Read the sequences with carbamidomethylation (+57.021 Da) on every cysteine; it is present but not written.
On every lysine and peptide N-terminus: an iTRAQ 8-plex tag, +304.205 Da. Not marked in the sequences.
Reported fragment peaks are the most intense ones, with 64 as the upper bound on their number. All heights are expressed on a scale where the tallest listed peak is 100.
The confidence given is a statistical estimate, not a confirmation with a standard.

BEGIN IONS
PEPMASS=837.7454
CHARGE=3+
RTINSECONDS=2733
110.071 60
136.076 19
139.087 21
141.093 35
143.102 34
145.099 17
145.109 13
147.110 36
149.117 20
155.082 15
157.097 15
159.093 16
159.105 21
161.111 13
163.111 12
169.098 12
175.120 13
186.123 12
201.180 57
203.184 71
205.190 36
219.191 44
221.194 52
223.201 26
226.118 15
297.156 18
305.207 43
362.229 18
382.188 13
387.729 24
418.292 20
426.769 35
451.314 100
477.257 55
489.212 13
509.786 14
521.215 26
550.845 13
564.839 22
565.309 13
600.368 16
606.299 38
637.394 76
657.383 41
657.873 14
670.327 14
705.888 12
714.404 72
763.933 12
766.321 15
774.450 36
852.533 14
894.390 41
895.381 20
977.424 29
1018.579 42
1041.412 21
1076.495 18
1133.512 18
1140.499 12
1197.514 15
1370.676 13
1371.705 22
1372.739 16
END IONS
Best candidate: GDECQM[+15.9949]VGPAQPFHWK (very strong, 99%)
Modifications: oxidation on M6
Molecular formula: C97[13C]14H167N29[15N]2O31S2
Calculated mass: 2510.2296 Da
Mass error: -6.1 ppm
Share of listed intensity explained: 41%
Bonds covered: 12 of 15
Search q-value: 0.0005
Measured neutral mass: 2510.214 Da
Residues whose order the peaks leave open: P9-Q11, P12-F13
Ion assignments: 451.314 is y(1); 637.394 is y(2); 110.071 is imm H; 477.257 is b(2); 1018.579 is y(5); 894.390 is b(5); 606.299 is b(3); 774.450 is y(3); 977.424 is b(6)-CH4SO; 387.729 is y(3)²⁺; 1041.412 is b(6); 1133.512 is b(8)-CH4SO; 362.229 is b(1); 297.156 is PAQ internal; 1076.495 is b(7)-CH4SO; 159.093 is imm W; 766.321 is b(4); 1197.514 is b(8); 226.118 is GPA internal; 657.873 is y(8)²⁺; 509.786 is y(5)²⁺; 565.309 is y(6)-NH3²⁺; 1140.499 is b(7)

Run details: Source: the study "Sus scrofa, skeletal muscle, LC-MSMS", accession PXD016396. Species: Sus scrofa domesticus. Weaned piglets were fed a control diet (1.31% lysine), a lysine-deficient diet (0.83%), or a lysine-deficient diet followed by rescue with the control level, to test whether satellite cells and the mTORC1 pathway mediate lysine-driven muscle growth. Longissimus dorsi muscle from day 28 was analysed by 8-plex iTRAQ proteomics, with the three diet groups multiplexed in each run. Sample conditions: run type: fraction series; strain: Duroc x Landrace x Large White crossbred; material: longissimus dorsi skeletal muscle; multiplexed diets: control (1.31% lysine), lysine deficiency (0.83% lysine), lysine rescue, pooled reference; fraction: 14. The proteins had been digested by trypsin. Acquired on Orbitrap Fusion with HCD.